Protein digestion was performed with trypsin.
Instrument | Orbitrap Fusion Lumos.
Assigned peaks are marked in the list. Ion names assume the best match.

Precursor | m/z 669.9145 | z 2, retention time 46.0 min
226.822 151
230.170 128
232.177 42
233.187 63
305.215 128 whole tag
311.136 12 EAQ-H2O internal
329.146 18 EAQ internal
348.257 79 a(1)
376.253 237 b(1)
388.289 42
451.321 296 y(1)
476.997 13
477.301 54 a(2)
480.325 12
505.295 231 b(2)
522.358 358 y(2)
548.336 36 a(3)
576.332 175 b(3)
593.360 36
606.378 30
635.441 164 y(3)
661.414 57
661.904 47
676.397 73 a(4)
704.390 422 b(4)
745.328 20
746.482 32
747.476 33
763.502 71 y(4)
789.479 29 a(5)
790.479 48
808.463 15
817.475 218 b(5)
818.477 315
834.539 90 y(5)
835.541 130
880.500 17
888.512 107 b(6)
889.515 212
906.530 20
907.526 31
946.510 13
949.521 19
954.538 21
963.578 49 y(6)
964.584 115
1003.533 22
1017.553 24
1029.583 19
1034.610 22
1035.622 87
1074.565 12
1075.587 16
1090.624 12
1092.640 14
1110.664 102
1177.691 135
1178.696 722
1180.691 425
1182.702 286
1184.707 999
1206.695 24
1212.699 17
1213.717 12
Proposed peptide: [TMTpro]-AEAQIAK[TMTpro]
Confidence: 99%
Modified residues: a TMTpro tag on the N-terminus and a TMTpro tag on K7
Elemental formula: C47[13C]14H105N11[15N]4O17
Mass error: -1.5 ppm
Share of listed intensity explained: 38%
Cleavages seen: 6 of 6
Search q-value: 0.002